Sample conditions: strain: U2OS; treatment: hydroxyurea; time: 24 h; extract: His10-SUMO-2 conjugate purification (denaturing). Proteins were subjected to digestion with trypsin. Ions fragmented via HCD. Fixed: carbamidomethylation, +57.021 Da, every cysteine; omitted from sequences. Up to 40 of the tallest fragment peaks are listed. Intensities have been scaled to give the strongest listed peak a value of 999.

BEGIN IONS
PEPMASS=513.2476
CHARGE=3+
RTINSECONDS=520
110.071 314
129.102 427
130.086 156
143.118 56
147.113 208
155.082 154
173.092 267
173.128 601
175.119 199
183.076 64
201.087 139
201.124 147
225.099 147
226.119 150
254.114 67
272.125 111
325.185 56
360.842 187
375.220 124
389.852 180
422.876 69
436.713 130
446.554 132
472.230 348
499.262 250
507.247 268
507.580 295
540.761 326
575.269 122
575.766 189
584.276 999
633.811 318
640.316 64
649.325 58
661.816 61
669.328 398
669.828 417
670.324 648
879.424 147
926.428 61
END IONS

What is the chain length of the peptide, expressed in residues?
The peptide has 14 residues.

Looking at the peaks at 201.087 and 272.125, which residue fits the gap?
A gap of 71.038 fits alanine (A), residue mass 71.037.

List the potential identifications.
* EAAVSHAGSMHRER: firm

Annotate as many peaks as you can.
110.071 (immonium H), 173.092 (a2), 175.119 (y1), 183.076 (b2-H2O), 201.087 (b2), 225.099 (internal SH), 254.114 (b3-H2O), 272.125 (b3), 422.876 (y11+++), 436.713 (y7++), 446.554 (y12+++), 472.230 (y8++), 507.247 (p-H2O+++), 507.580 (p-H2O+++ iso1), 540.761 (y9++), 575.269 (y10-H2O++), 575.766 (y10-NH3++), 584.276 (y10++), 633.811 (y11++), 669.328 (y12++), 669.828 (y12++ iso1), 670.324 (y12++ iso2), 926.428 (y8-NH3)